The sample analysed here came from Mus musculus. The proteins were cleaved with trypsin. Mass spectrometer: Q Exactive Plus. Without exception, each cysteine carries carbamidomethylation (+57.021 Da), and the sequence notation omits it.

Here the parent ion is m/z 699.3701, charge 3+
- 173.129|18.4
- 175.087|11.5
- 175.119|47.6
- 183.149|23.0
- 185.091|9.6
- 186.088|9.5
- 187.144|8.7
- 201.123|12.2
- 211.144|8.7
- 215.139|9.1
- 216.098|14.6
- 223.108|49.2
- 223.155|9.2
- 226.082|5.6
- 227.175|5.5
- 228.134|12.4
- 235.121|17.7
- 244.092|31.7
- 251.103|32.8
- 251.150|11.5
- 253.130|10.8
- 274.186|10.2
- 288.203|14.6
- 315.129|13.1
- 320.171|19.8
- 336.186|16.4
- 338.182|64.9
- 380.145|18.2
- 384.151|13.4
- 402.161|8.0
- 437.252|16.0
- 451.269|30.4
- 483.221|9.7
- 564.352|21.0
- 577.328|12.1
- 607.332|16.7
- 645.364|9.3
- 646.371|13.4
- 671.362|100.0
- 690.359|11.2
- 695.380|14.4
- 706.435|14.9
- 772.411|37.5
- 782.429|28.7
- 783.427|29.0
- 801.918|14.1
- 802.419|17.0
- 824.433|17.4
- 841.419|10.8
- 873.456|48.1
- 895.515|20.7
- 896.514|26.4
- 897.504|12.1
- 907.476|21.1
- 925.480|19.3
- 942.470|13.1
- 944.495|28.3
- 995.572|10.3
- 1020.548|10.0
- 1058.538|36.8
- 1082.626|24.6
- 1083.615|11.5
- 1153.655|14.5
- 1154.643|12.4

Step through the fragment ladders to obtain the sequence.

The precursor ion (m/z 699.3701, charge 3+) has a neutral mass of 2095.088 Da.

y ladder as read from the C-terminus, with water plus a proton (19.018) as the base:
y1 175.119: +156.101 = R
y2 274.186: +99.067 = V
y3 437.252: +163.066 = Y
y5 671.362: +234.110 = maybe A + Y, or F + S, or H + P; order not shown
y6 772.411: +101.049 = T
y7 873.456: +101.045 = T
y8 944.495: +71.039 = A
y9 1058.538: +114.043 = N
Last y -> MH+ (whole peptide): 1037.56 = unidentified residues

b series, read from the N-terminus, beginning at a proton (1.007):
b2 201.123: +200.116 = maybe L/I + S, or T + V; order not shown
b3 338.182: +137.059 = H
b4 451.269: +113.087 = L/I
b5 564.352: +113.083 = L/I
b7 824.433: +260.081 = maybe E + M; order not shown
b8 925.480: +101.047 = T

Joining the ladders at b 925.480 and y 1058.538: 113.09 = L/I

These steps get as far as <200.116>HLL<260.081>TLNATT<234.110>YVR, leaving the gaps open. L = Leu or Ile.

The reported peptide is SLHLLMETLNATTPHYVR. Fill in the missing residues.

- SL: calculated 200.116, observed 200.116
- ME: calculated 260.083, observed 260.081
- PH: calculated 234.112, observed 234.110
Total: 2095.088 Da calculated, 2095.088 Da from the precursor.

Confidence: 99%
Labelled peaks: 173.129 a2; 175.119 y1; 186.088 internal NA; 187.144 internal TL-CO; 201.123 b2; 215.139 internal TL; 223.155 internal LH-CO; 227.175 internal LL; 228.134 internal LN; 235.121 internal PH; 251.150 internal LH; 274.186 y2; 320.171 b3-H2O; 336.186 y5++; 338.182 b3; 437.252 y3; 451.269 b4; 564.352 b5; 671.362 y5; 772.411 y6; 824.433 b7; 873.456 y7; 907.476 b8-H2O; 925.480 b8; 944.495 y8; 1020.548 b9-H2O; 1058.538 y9